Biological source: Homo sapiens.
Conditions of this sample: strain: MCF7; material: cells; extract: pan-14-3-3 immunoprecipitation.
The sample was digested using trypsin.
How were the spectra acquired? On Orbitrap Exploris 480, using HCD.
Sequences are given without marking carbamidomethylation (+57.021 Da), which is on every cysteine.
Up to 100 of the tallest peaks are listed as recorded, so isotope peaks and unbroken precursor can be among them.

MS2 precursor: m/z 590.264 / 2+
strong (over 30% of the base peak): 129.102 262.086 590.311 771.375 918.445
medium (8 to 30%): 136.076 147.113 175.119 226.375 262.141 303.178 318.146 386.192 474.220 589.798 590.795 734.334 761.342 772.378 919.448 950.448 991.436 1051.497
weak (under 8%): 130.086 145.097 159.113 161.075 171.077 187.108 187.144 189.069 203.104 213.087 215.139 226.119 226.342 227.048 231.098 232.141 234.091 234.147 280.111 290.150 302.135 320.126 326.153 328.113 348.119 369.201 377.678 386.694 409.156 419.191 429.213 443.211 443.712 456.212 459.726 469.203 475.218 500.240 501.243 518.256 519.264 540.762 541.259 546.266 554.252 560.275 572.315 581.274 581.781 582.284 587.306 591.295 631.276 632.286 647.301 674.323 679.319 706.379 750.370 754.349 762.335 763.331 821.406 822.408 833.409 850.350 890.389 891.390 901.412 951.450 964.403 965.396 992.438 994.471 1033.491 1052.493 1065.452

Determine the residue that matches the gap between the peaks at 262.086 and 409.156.
Observed 147.070, residue mass 147.068, matched to phenylalanine (F).

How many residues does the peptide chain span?
9 residues long.

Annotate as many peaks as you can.
mz,ion
175.119,y1
303.178,y2
546.266,y4
674.323,y5
771.375,y6
386.192,y6(2+)
918.445,y7
459.726,y7(2+)
262.086,b2
409.156,b3
754.349,y6-17
377.678,y6-17(2+)
901.412,y7-17
234.091,a2
469.203,internal-PQQD
386.694,y6(2+) M+1
772.378,y6 M+1
919.448,y7 M+1

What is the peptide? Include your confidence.
TCFPQQDQR, probability 99%
Likely interfering peptide: KTEAYLPDDK/2 at m/z 590.30, with y1 147.113, y2 262.141, y4 474.220, y5 587.306, b6 706.379, y6 750.370, y7 821.406, y8 950.448, b9 1033.491, y9 1051.497